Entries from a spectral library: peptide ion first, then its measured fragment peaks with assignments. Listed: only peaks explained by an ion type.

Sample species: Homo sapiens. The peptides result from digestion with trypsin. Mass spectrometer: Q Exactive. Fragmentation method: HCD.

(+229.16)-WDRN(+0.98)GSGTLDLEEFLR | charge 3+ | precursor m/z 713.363
120.08 ... 20 immonium F
158.09 ... 7 y1-NH3
175.12 ... 37 y1
201.12 ... 5 int LD-CO
229.12 ... 4 int LD
230.17 ... 28 cleaved tag
243.13 ... 4 int LE
259.09 ... 4 int EE
271.18 ... 6 y2-NH3
272.14 ... 8 int DR
344.19 ... 23 b3^2
401.71 ... 100 b4^2
416.25 ... 5 b1
435.27 ... 15 y3
531.28 ... 28 b2
552.77 ... 4 b8^2
559.80 ... 7 y9-NH3^2
564.31 ... 17 y4
666.82 ... 35 b10^2
670.35 ... 4 b3-NH3
693.36 ... 10 y5
723.37 ... 6 b11^2
787.89 ... 11 b12^2
802.41 ... 5 b4
804.41 ... 4 y14^2
806.44 ... 36 y6
852.41 ... 12 b13^2
921.47 ... 15 y7
1034.56 ... 6 y8
1319.66 ... 4 y12-NH3
1336.68 ... 46 y12
1433.69 ... 5 y13-H2O
Certainty: 99%

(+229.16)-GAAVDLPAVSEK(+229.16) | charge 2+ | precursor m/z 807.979
141.10 ... 1 int PA-CO
169.10 ... 3 int PA
230.17 ... 53 cleaved tag
259.20 ... 2 a1
287.19 ... 13 b1
330.23 ... 12 a2
358.23 ... 16 b2
376.27 ... 28 y1
401.27 ... 7 a3
429.27 ... 28 b3
500.34 ... 6 a4
505.32 ... 9 y2
528.33 ... 14 b4
592.35 ... 22 y3
643.36 ... 100 b5
691.42 ... 6 y4
728.45 ... 3 a6
756.45 ... 35 b6
762.46 ... 5 y5
798.97 ... 5 parent-H2O^2
841.49 ... 2 y6-H2O
853.50 ... 5 b7
859.51 ... 44 y6
924.53 ... 10 b8
972.59 ... 26 y7
995.61 ... 3 a9
1023.60 ... 9 b9
1069.61 ... 2 y8-H2O
1087.62 ... 12 y8
1110.63 ... 2 b10
1186.68 ... 2 y9
1239.67 ... 2 b11
Certainty: 99%

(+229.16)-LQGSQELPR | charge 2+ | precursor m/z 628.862
158.09 ... 8 y1-NH3
175.12 ... 25 y1
230.17 ... 100 cleaved tag
255.14 ... 32 y2-NH3
272.17 ... 25 y2
315.26 ... 13 a1
343.25 ... 20 b1
368.23 ... 3 y3-NH3
385.26 ... 29 y3
471.31 ... 14 b2
514.30 ... 2 y4
528.33 ... 10 b3
587.37 ... 6 a4
615.37 ... 13 b4
619.86 ... 2 parent-H2O^2
620.36 ... 3 parent-H2O^2 M+1
729.39 ... 3 y6
743.42 ... 21 b5
786.41 ... 11 y7
844.47 ... 14 a6
872.47 ... 51 b6
914.47 ... 21 y8
985.55 ... 14 b7
Certainty: 99%

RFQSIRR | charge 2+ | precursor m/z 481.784
120.08 ... 24 immonium F
158.09 ... 32 y1-NH3
175.12 ... 100 y1
257.17 ... 6 y4-H2O^2
313.21 ... 4 y2-H2O
331.22 ... 38 y2
415.21 ... 5 b3-NH3
444.30 ... 30 y3
472.78 ... 7 parent-H2O^2
513.33 ... 21 y4-H2O
519.27 ... 6 b4
531.33 ... 75 y4
632.35 ... 17 b5
659.39 ... 5 y5
788.44 ... 6 b6
789.44 ... 6 y6-NH3
806.45 ... 4 y6
Certainty: 99%

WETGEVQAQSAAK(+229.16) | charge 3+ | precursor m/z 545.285
159.08 ... 15 int TG
159.09 ... 33 immonium W
187.07 ... 14 int GE
200.10 ... 13 int QA
228.13 ... 11 int VQ
230.17 ... 48 cleaved tag
269.12 ... 10 int AQS-H2O
270.11 ... 11 int ETG-H2O
286.14 ... 7 int GEV
287.13 ... 5 int AQS
288.12 ... 25 int ETG
288.13 ... 12 a2
316.13 ... 15 b2
358.22 ... 9 y5-H2O^2
376.28 ... 66 y1
387.19 ... 5 int TGEV
417.16 ... 5 int ETGE
447.31 ... 100 y2
518.35 ... 53 y3
585.23 ... 8 b5-H2O
587.37 ... 4 y4-H2O
603.24 ... 21 b5
605.38 ... 83 y4
684.30 ... 9 b6-H2O
702.31 ... 8 b6
716.41 ... 14 y5-NH3
733.44 ... 12 y5
786.47 ... 4 y6-H2O
804.48 ... 7 y6
Certainty: 99%

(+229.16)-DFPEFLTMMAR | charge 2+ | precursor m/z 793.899
120.08 ... 54 immonium F
158.09 ... 6 y1-NH3
175.12 ... 56 y1
227.10 ... 8 int PE
230.17 ... 100 cleaved tag
246.16 ... 6 y2
317.20 ... 7 a1
345.20 ... 90 b1
374.17 ... 9 int FPE
377.20 ... 5 y3
464.27 ... 36 a2
492.27 ... 32 b2
609.29 ... 5 y5
718.36 ... 35 b4
722.37 ... 6 y6
837.43 ... 6 a5
865.43 ... 44 b5
869.44 ... 18 y7
978.51 ... 7 b6
1061.55 ... 8 b7-H2O
1079.56 ... 8 b7
1095.53 ... 45 y9
1242.60 ... 62 y10
Certainty: 99%